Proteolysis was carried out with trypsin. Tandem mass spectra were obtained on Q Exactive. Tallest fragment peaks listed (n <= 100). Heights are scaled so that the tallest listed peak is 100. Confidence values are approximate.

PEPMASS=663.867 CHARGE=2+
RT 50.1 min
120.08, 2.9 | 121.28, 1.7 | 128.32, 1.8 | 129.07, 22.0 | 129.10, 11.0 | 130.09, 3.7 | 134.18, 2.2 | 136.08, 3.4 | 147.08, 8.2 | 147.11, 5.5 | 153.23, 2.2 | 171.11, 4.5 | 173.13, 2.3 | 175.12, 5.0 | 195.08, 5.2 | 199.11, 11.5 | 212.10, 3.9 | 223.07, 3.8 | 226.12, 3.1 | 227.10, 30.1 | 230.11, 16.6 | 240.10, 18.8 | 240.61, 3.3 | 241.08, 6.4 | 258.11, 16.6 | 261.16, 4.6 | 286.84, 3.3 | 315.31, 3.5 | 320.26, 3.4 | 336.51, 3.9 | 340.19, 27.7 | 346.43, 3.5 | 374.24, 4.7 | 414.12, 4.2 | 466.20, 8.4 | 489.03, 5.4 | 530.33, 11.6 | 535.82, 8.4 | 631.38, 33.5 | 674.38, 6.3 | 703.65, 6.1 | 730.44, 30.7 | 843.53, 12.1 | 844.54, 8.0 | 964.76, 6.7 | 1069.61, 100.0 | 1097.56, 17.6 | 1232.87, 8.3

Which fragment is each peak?
y10 at 1069.61; y6 at 631.38; y7 at 730.44; int. PE at 227.10; int. PEI at 340.19; b2-H2O at 240.10; b2 at 258.11; a2 at 230.11; y8 at 843.53; y5 at 530.33; int. PE-CO at 199.11; y1-H2O at 129.10; b4-H2O at 466.20; b2-NH3 at 241.08; y1 at 147.11; y3 at 374.24; y2 at 261.16; y1-NH3 at 130.09; int. QP at 226.12

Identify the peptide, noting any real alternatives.
#1 EQPEIVTGVLNK | 99%

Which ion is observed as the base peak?
It is y10 at m/z 1069.61: the last 10 residues (PEIVTGVLNK), charge 1+.